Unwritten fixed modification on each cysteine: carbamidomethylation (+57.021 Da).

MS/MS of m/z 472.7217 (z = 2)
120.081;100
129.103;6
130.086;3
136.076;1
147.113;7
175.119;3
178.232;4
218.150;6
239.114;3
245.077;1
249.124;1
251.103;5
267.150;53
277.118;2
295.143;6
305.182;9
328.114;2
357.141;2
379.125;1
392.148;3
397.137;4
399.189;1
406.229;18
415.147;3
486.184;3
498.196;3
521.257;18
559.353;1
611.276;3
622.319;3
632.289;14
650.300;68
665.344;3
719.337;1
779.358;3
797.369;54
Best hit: FFEDTSAK
Reliability: 0.99
Chemical formula: C43H61N9O15
Theoretical neutral mass: 943.4287 Da
Error: +0.1 ppm
Explained intensity: 89%
Backbone bonds with an ion: 7 of 7
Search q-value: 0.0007
Order taken from the database: none
Peak annotations: 120.081 immonium F, 129.103 y1-H2O, 130.086 y1-NH3, 147.113 y1, 218.150 y2, 245.077 internal ED, 249.124 internal FE-CO, 267.150 a2, 277.118 internal FE, 295.143 b2, 305.182 y3, 392.148 internal FED, 399.189 y7++, 406.229 y4, 521.257 y5, 632.289 y6-H2O, 650.300 y6, 779.358 y7-H2O, 797.369 y7

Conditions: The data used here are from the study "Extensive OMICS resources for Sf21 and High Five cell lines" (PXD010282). Species in the dataset: Spodoptera frugiperda and Trichoplusia ni. Sample conditions: strain: High Five; material: cells; extract: tryptic peptides, high pH reversed-phase prefractionated; method: MaxQuant Andromeda peak list, HCD FTMS. Protease: trypsin. The software merged each recognised isotope cluster into one peak at charge 1.